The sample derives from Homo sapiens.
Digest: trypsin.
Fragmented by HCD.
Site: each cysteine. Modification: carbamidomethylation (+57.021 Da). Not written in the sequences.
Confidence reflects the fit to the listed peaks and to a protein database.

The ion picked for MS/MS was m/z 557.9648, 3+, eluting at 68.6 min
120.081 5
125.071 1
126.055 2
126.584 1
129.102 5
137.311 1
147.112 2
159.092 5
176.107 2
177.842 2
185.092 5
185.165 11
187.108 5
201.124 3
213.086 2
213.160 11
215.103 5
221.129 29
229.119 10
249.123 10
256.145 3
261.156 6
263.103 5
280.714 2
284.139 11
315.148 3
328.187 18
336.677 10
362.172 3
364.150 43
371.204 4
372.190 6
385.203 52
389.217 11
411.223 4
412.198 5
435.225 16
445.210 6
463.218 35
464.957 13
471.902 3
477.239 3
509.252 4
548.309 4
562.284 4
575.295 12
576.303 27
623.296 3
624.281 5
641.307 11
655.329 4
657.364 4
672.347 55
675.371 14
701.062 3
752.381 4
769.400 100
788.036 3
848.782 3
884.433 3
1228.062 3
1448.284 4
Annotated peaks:
147.112: y(1)
261.156: y(2)
389.217: y(3)
575.295: y(4)
672.347: y(5)
336.677: y(5)²⁺
769.400: y(6)
385.203: y(6)²⁺
884.433: y(7)
249.123: b(2)
364.150: b(3)
463.218: b(4)
576.303: b(5)
675.371: b(6)
129.102: y(1)-H2O
371.204: y(3)-H2O
372.190: y(3)-NH3
445.210: b(4)-H2O
657.364: b(6)-H2O
221.129: a(2)
435.225: a(4)
548.309: a(5)
185.092: internal DP-CO
185.165: internal VI-CO
187.108: internal DV-CO
201.124: internal ID-CO
213.086: internal DP
213.160: internal VI
215.103: internal DV
229.119: internal ID
256.145: internal PW-CO
263.103: internal FD
284.139: internal PW
315.148: internal WQ
328.187: internal DVI
362.172: internal FDV
412.198: internal PWQ
509.252: internal PPWQ
623.296: internal PPWQN
120.081: imm(F)
159.092: imm(W)
Best match: TFDVIVIDPPWQNK [99%]
Chemical formula: C79H118N18O22
Bond coverage: 12 of 13
Species: Homo sapiens
Measured neutral mass: 1670.873 Da
Stretches of unproven order: T1-F2